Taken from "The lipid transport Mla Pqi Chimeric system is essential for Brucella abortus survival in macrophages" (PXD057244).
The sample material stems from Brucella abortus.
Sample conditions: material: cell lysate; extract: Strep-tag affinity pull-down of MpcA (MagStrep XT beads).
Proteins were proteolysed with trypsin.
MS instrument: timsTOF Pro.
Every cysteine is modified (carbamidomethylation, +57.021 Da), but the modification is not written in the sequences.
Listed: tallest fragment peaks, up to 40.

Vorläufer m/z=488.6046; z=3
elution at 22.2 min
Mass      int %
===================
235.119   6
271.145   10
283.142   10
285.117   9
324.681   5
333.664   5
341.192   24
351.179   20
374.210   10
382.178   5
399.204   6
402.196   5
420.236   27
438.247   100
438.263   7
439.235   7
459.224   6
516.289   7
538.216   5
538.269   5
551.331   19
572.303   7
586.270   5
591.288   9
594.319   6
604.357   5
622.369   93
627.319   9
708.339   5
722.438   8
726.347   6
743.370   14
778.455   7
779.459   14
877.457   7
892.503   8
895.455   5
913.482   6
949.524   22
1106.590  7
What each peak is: 235.119 (PH internal), 341.192 (y3+), 420.236 (y4-H2O+), 438.247 (y4+), 516.289 (y11-NH3++), 551.331 (y5+), 572.303 (b7+), 622.369 (y6+), 726.347 (b9-NH3+), 743.370 (b9+), 778.455 (y8+), 892.503 (y9+), 913.482 (b11+), 949.524 (y10+), 1106.590 (b13-NH3+)
Putative peptide: LGSTGVGNGVAIPHGK
Certainty: 99%
PTMs: none; Calculated monoisotopic mass: 1462.7892 Da; Precursor mass error: +1.9 ppm; Protein match: PtsN, PTS system, nitrogen regulatory IIA component (ptsN, Q57FL5); Measured neutral mass: 1462.792 Da; Residues whose order the peaks leave open: L1-V6, H14-K16